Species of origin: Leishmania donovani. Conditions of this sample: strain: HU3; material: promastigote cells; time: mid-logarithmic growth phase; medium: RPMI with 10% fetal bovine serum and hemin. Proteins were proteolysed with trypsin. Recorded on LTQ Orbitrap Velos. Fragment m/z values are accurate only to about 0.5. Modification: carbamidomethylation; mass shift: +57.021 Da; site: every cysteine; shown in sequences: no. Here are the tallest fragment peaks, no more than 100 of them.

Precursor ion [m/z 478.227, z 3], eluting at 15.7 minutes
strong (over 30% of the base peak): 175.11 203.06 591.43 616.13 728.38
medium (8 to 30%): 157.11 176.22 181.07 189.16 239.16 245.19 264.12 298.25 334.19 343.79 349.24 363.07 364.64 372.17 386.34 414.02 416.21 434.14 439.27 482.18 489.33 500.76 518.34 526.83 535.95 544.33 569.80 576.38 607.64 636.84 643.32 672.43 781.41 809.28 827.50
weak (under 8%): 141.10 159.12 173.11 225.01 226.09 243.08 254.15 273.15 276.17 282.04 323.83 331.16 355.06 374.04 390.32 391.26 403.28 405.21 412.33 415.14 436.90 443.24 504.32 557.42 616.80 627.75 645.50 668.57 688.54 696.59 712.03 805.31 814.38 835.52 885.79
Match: TTCATAVHNQSSR, 99%
Chemical formula: C55H93N21O22S
Explained intensity: 51%
Bonds covered: 9 of 12
Observed mass: 1431.659 Da
Residues the ladder does not order: T5-A6
Matched peaks:
  157.11 y1-H2O
  175.11 y1
  203.06 b2
  239.16 y4²⁺
  245.19 y2-NH3
  331.16 y3-H2O
  334.19 y9³⁺
  349.24 y3
  363.07 b3
  364.64 y6²⁺
  416.21 b4-H2O
  434.14 b4
  526.83 y10-H2O²⁺
  535.95 y10²⁺
  591.43 y5
  616.13 y11²⁺
  728.38 y6
  827.50 y7